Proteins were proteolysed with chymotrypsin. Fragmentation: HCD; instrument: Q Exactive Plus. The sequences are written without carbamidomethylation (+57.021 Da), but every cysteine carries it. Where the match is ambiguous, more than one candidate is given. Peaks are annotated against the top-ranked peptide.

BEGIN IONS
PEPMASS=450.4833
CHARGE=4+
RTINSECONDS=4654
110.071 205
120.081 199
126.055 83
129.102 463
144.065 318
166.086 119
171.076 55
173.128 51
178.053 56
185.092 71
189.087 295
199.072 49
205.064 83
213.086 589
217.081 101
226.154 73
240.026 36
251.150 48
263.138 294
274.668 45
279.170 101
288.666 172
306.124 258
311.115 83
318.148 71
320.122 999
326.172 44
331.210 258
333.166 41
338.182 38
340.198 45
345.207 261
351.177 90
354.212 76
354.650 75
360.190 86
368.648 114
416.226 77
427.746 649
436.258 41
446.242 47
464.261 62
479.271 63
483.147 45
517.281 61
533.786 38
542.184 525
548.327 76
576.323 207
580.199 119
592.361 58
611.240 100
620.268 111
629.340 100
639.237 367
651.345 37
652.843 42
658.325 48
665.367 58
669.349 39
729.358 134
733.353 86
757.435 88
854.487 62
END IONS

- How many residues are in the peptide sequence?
  Residue count: 16.

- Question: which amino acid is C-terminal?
  That is phenylalanine (F).

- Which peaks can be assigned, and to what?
  166.086  y1 +F
279.170  y2 +I
416.226  y3 +H
629.340  y5 +NV
757.435  y6 +K
854.487  y7 +P
427.746  y7^2+
533.786  y9^2+ +PD
217.081  b2 +DT
620.268  b6
733.353  b7 +L
199.072  b2-H2O
189.087  a2
318.148  GM[+15.9949]L internal
326.172  LPD internal
340.198  PKN internal
351.177  NVH internal
446.242  KGM[+15.9949]L internal
464.261  NVHI internal
479.271  KNVH internal
576.323  PKNVH internal
651.345  PDPKNV internal
110.071  immonium H
120.081  immonium F

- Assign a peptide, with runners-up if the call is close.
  {"DTAKGM[+15.9949]LPDPKNVHIF": "near certain"}

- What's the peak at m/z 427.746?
  m/z 427.746 = y7^2+; the last 7 residues (PKNVHIF), charge 2+.

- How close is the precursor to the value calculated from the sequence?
  The m/z should be 450.4844 in theory, so the error is -2.4 ppm.

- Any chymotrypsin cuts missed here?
  Count: 0.